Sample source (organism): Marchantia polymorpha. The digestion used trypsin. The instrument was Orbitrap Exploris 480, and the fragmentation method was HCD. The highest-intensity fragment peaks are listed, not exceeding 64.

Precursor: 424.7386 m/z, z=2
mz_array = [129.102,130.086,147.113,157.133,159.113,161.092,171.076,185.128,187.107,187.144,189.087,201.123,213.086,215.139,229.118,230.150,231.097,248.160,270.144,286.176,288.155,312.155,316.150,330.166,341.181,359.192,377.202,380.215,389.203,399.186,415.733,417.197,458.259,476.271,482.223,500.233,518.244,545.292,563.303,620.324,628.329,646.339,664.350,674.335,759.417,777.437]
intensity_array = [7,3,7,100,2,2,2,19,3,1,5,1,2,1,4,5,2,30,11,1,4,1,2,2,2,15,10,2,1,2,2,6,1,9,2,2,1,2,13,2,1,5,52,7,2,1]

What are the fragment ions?
ion	m/z
y1 +K	147.113
y2 +T	248.160
y3 +E	377.202
y4 +V	476.271
y5 +S	563.303
y6 +T	664.350
y7 +I	777.437
b2 +AI	185.128
b3 +T	286.176
y1-H2O	129.102
y1-NH3	130.086
y2-H2O	230.150
y3-H2O	359.192
y4-H2O	458.259
y5-H2O	545.292
y6-H2O	646.339
y7-H2O	759.417
y7-H2O(2+)	380.215
a2	157.133
prec-H2O(2+)	415.733
int(SV-CO)	159.113
int(TS-CO)	161.092
int(TS-H2O)	171.076
int(SV)	187.107
int(IT-CO)	187.144
int(TS)	189.087
int(VE-CO)	201.123
int(ET-H2O)	213.086
int(IT)	215.139
int(VE)	229.118
int(ET)	231.097
int(TSV-H2O)	270.144
int(TSV)	288.155
int(VET-H2O)	312.155
int(SVE)	316.150
int(VET)	330.166
int(TSVE)	417.197

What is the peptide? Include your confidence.
AITSVETK
Confidence: firm, 99%
Close rivals: none